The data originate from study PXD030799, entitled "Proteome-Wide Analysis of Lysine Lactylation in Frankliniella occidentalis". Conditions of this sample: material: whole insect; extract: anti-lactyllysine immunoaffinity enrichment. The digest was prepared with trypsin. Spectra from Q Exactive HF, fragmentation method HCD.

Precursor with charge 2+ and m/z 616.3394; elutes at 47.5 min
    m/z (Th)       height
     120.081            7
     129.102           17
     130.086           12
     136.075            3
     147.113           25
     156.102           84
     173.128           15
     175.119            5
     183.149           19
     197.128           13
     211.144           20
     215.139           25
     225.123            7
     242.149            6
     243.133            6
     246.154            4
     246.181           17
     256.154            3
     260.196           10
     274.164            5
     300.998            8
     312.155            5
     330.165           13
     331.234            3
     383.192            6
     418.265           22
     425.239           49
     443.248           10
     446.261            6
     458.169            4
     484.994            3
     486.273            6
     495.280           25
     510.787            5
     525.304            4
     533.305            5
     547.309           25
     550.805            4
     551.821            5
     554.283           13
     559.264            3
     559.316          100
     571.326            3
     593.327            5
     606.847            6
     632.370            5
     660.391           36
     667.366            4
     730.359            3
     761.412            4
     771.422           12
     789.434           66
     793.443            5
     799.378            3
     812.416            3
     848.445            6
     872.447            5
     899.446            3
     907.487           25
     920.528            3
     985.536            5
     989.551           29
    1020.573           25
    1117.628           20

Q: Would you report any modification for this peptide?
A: Yes (lactylation on K3).

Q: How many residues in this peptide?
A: It contains 10 residues.

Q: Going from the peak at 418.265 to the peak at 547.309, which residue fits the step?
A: The step is 129.044; glutamate (E) has residue mass 129.043 and matches it.

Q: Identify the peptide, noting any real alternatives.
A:
  ELK(+72.02)ELESALK 90%

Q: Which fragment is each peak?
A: 129.102 = y1-H2O, 130.086 = y1-NH3, 147.113 = y1, 215.139 = a2, 225.123 = b2-H2O, 243.133 = b2, 260.196 = y2, 312.155 = internal K(+72.02)E-H2O, 330.165 = internal K(+72.02)E, 331.234 = y3, 418.265 = y4, 425.239 = b3-H2O, 443.248 = b3, 486.273 = y8-H2O++, 495.280 = y8++, 547.309 = y5, 551.821 = y9++, 554.283 = b4-H2O, 660.391 = y6, 667.366 = b5-H2O, 771.422 = y7-H2O, 789.434 = y7, 989.551 = y8

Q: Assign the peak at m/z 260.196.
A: What appears at m/z 260.196 is y2, namely the last 2 residues (LK), charge 1+.

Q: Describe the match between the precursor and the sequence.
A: Calculated m/z 616.3426 implies an error of -5.3 ppm.

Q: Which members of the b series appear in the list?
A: b2 and b3.